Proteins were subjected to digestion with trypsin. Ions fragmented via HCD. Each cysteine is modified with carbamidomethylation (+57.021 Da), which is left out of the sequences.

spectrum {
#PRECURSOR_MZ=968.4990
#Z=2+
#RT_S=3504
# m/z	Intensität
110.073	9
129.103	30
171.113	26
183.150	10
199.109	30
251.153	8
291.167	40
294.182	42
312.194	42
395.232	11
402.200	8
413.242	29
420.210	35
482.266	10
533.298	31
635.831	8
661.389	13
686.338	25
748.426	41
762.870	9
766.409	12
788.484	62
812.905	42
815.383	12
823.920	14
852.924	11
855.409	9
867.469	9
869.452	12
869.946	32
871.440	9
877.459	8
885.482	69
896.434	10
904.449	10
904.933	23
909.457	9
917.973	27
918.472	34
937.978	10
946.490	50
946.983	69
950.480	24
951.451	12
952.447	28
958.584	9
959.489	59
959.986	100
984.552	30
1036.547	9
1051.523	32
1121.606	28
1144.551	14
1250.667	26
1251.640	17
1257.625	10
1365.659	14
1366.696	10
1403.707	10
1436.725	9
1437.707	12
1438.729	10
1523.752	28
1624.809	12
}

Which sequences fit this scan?
TPLTSADEHVHSKLEGSK [confident]

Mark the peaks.
110.073 is imm H; 129.103 is y1-H2O; 171.113 is a2; 199.109 is b2; 291.167 is y3; 294.182 is b3-H2O; 312.194 is b3; 395.232 is b4-H2O; 402.200 is y4-H2O; 413.242 is b4; 420.210 is y4; 482.266 is b5-H2O; 533.298 is y5; 661.389 is y6; 686.338 is b7; 748.426 is y7; 812.905 is y15++; 815.383 is b8; 867.469 is y8-H2O; 869.452 is y16++; 885.482 is y8; 909.457 is y17-NH3++; 917.973 is y17++; 918.472 is y17++ iso1; 952.447 is b9; 959.489 is p-H2O++; 959.986 is p-NH3++; 984.552 is y9; 1051.523 is b10; 1121.606 is y10; 1250.667 is y11; 1365.659 is y12; 1403.707 is b13; 1436.725 is y13; 1523.752 is y14; 1624.809 is y15